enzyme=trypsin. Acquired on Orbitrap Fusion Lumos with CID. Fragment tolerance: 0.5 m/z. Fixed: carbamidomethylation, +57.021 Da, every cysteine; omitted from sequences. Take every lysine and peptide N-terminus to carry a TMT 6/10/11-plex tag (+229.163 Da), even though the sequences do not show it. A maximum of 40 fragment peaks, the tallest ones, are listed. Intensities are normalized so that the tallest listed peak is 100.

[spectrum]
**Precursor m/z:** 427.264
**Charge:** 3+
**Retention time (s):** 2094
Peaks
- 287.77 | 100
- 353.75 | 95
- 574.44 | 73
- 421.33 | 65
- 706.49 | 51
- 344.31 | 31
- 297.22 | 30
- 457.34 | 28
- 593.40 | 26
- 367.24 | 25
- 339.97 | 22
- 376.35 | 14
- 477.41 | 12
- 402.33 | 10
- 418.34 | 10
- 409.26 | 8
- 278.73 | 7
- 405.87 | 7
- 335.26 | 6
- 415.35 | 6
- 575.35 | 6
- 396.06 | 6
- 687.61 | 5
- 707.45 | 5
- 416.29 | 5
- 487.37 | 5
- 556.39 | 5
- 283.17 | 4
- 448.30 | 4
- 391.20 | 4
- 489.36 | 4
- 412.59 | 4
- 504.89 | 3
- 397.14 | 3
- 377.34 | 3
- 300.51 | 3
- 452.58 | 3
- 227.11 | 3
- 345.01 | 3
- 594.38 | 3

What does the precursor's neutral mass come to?
Neutral mass = 3 × (m/z − 1.00728) = 1278.770 Da.

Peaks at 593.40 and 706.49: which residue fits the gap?
The peaks are 113.09 apart, matching leucine or isoleucine (L/I) with residue mass 113.08.

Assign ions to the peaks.
376.35	y_1 +K
477.41	y_2 +T
574.44	y_3 +P
287.77	y_3++
687.61	y_4 +L
344.31	y_4++
457.34	y_6++ +PE
367.24	b_1 +H
593.40	b_3 +PE
297.22	b_3++
706.49	b_4 +L
353.75	b_4++
402.33	b_5++ +P
556.39	y_3-H2O
421.33	p-H2O+++
377.34	y_1 isotope
594.38	b_3 isotope
707.45	b_4 isotope

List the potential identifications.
{"HPELPTK": "confident"}

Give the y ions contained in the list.
y1, y2, y3, y4 and y6.

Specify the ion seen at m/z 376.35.
Peak m/z 376.35 -> y_1: the last residue (K), charge 1+.

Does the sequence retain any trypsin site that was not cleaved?
Count: 0.

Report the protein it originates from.
NEDD4-binding protein 2 (N4BP2, Q86UW6), residues 331 to 337.